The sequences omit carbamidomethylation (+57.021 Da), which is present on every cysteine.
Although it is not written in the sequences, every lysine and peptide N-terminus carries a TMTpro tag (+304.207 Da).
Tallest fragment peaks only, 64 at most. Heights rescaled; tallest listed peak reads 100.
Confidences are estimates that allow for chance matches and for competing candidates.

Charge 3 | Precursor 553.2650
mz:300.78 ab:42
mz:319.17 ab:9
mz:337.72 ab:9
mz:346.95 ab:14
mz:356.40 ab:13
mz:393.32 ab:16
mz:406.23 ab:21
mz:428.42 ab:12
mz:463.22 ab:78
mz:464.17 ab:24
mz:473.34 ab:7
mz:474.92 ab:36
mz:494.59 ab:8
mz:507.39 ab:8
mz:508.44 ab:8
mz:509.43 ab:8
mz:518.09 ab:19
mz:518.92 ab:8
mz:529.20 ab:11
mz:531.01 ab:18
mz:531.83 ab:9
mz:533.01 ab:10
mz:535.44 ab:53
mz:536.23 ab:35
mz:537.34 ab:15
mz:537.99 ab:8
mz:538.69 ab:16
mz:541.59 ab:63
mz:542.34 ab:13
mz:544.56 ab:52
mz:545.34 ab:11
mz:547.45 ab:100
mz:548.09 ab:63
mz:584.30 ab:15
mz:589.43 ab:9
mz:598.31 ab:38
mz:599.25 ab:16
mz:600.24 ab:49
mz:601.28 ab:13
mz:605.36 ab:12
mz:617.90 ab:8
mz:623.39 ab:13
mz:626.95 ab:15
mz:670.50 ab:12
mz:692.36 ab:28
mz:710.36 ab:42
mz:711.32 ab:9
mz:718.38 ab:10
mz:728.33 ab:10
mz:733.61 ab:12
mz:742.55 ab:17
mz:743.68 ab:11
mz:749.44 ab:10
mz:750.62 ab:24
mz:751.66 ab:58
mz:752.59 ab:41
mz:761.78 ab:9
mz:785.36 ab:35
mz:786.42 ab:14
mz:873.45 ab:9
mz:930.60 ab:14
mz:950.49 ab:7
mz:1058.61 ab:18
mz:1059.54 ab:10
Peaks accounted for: 319.17 [y3] | 406.23 [y4] | 463.22 [y5] | 600.24 [y6] | 300.78 [y6^2] | 728.33 [y7] | 785.36 [y8] | 393.32 [y8^2] | 474.92 [y9^2] | 623.39 [b4] | 710.36 [b5] | 873.45 [b6] | 1058.61 [b8] | 598.31 [b9^2] | 626.95 [b10^2] | 670.50 [b11^2] | 742.55 [b13^2] | 692.36 [b5-H2O] | 589.43 [b9-H2O^2] | 617.90 [b10-H2O^2] | 508.44 [a3] | 605.36 [b4-H2O or y12^2] | 547.45 [p-H2O^3] | 464.17 [y5 iso1] | 601.28 [y6 iso1] | 711.32 [b5 iso1] | 786.42 [y8 iso1] | 1059.54 [b8 iso1]
Best candidate: GSSSSYGQHGSGSR
Est. probability: 99%
PTMs: only the fixed ones
Error: -2.7 ppm
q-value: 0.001
Protein: Hornerin (HRNR, Q86YZ3)
Organism: Homo sapiens
Neutral mass: 1656.773 Da
Cleavage: one end was not made by the enzyme

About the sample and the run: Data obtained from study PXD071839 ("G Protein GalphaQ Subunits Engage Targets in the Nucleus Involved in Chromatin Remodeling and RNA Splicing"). The sample material stems from Homo sapiens. The sample: strain: HEK293A; material: cells; extract: streptavidin pulldown of biotinylated proteins; multiplexed conditions: Galphaq(Q209L)-TurboID, Galphaq(wild type)-TurboID, TurboID-CaaX control. enzyme=trypsin. Which instrument and fragmentation? Orbitrap Fusion and CID. MS2 resolution: low (0.5 m/z tolerance).